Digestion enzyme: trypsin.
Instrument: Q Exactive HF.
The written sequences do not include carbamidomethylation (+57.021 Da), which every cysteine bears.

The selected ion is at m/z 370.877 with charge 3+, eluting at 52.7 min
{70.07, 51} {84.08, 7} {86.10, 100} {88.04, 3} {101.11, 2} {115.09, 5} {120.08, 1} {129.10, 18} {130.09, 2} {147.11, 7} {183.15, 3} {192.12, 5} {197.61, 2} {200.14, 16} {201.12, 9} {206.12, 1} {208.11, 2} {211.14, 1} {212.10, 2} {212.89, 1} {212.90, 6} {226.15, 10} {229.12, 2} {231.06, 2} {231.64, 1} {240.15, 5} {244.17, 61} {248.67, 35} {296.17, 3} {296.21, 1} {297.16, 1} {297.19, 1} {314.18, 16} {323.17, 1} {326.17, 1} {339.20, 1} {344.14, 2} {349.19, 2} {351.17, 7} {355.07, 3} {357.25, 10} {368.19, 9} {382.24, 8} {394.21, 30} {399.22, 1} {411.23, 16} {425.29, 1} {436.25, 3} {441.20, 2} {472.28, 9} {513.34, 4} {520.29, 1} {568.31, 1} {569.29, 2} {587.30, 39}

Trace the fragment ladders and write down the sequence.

Precursor m/z 370.877, charge 3+, neutral mass 1109.609 Da.

y ions read from the C-terminal end; the starting point is water plus a proton (19.018):
y1 147.11: +128.09 = K
y2 244.17: +97.06 = P
y3 357.25: +113.08 = L/I
y4 472.28: +115.03 = D
y5 587.30: +115.02 = D
Taking the last y ion from MH+ leaves 523.32 = residues not identified by this step

From the N-terminus, the b series, with one proton (1.007) as its origin:
b2 200.14: +199.13 = possibly A + K (order not shown)
b3 314.18: +114.04 = N
b4 411.23: +97.05 = P

Joining the ladders at b 411.23 and y 587.30: 113.09 = L/I

These steps get as far as (199.13 Da)NPLDDLPK, leaving the gaps open. L stands for leucine or isoleucine, which have the same mass.

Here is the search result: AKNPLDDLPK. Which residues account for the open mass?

- AK: calculated 199.132, observed 199.13
Calculated mass 1109.608 Da; observed 1109.609 Da.

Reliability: very high
Peak annotations:
mz,ion
147.11,y(1)
244.17,y(2)
357.25,y(3)
472.28,y(4)
587.30,y(5)
399.22,y(7)^2
520.29,y(9)^2
200.14,b(2)
314.18,b(3)
411.23,b(4)
206.12,b(4)^2
129.10,y(1)-18
130.09,y(1)-17
226.15,y(2)-18
569.29,y(5)-18
296.17,b(3)-18
297.16,b(3)-17
394.21,b(4)-17
197.61,b(4)-17^2
183.15,int PL-28
201.12,int LD-28
211.14,int PL
212.10,int NP
229.12,int LD
231.06,int DD
326.17,int PLD
344.14,int LDD
441.20,int PLDD
70.07,immonium P
84.08,immonium K-17
86.10,immonium L/I
88.04,immonium D
101.11,immonium K